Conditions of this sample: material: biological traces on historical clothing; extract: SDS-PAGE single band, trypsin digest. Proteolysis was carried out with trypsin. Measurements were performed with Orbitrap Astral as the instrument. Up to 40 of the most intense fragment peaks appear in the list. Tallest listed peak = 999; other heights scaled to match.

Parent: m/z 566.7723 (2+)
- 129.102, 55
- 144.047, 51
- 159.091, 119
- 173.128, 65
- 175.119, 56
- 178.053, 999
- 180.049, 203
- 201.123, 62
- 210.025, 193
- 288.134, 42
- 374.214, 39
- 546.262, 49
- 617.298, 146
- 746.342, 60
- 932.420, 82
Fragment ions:
617.30 → y6
159.09 → imm. W
932.42 → y8
173.13 → a2
201.12 → b2
746.34 → y7
175.12 → y1
546.26 → y5
374.21 → y3
Top hit: VTWEAGDAQR
Certainty: very strong
Precursor mass error: -0.7 ppm
Share of listed intensity explained: 31%
Bond coverage: 6 of 9
Measured neutral mass: 1131.530 Da
Order taken from the database: V1-T2, G6-D7, A8-Q9